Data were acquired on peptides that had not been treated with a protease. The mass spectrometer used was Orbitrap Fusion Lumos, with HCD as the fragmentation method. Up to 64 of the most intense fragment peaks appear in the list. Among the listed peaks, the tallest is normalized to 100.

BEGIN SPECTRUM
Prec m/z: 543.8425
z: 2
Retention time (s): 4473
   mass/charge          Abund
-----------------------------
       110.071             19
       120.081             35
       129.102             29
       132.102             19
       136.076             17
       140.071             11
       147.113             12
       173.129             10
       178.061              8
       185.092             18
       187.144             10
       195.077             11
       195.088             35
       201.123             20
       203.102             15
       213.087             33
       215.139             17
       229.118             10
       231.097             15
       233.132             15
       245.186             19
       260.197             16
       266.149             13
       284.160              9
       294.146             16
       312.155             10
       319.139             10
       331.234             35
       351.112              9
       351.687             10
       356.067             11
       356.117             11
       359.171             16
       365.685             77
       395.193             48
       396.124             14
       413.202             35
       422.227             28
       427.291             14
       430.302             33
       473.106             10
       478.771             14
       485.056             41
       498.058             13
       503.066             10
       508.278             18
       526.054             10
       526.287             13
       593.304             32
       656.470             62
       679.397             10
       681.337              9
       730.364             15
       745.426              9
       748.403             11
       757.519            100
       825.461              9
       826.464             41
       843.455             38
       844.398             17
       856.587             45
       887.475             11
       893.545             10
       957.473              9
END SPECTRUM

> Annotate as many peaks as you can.
* 147.113 = y1
* 260.197 = y2
* 331.234 = y3
* 430.302 = y4
* 656.470 = y6
* 757.519 = y7
* 856.587 = y8
* 231.097 = b2
* 129.102 = y1-H2O
* 213.087 = b2-H2O
* 312.155 = b3-H2O
* 413.202 = b4-H2O
* 526.287 = b5-H2O
* 203.102 = a2
* 427.291 = int. VTLL

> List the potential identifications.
{"ETVTLLVALK": "99%"}

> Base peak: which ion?
For m/z 757.519, the assignment is y7: the last 7 residues (TLLVALK), charge 1+.

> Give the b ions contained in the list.
b2.

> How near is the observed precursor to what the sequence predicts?
Theoretical m/z 543.8421; mass error +0.8 ppm.

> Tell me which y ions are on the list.
y1, y2, y3, y4, y6, y7 and y8.